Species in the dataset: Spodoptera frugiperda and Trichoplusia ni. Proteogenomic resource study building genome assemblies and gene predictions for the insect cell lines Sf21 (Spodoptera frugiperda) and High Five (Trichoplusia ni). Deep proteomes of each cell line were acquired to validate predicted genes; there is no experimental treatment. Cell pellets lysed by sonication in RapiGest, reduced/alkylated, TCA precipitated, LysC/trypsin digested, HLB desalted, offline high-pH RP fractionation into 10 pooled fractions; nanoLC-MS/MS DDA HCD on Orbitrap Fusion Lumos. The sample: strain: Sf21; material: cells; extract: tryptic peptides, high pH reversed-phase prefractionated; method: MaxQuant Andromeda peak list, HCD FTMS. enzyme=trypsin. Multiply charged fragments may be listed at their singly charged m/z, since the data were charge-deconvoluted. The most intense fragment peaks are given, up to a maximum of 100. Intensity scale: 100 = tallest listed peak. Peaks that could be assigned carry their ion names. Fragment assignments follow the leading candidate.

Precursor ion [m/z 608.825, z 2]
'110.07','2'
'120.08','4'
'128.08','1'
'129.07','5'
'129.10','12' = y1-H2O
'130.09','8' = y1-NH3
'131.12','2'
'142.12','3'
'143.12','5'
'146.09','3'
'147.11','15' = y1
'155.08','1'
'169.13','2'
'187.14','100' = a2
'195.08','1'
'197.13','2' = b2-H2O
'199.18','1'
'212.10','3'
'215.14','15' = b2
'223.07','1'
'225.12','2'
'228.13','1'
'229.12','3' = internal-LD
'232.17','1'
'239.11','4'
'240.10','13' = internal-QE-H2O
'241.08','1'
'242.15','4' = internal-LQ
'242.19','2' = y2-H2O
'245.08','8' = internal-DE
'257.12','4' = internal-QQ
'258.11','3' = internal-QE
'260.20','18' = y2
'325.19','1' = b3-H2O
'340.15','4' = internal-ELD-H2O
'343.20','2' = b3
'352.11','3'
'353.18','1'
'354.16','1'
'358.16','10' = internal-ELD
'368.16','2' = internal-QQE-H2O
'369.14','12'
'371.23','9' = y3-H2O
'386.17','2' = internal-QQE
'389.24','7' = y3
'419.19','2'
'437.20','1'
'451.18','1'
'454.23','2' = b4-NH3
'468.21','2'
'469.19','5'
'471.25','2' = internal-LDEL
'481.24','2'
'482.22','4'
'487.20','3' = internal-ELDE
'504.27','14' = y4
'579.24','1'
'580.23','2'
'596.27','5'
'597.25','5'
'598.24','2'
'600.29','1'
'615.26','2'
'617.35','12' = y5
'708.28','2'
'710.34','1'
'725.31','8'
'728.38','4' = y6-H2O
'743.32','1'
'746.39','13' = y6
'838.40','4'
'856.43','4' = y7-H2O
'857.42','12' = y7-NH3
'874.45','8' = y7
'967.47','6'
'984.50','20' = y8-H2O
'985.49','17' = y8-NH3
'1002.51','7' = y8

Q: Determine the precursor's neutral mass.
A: Computed: 1215.635 Da. Method: (m/z − 1.00728) × 2.

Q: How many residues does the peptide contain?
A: Number of residues: 10.

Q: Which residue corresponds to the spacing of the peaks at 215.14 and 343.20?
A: The separation is 128.06, consistent with glutamine (Q) at residue mass 128.06.

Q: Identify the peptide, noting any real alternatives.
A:
* TLQQELDELK, probability 99%

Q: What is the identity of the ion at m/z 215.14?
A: You are looking at b2 at m/z 215.14, which corresponds to the first 2 residues (TL), charge 1+.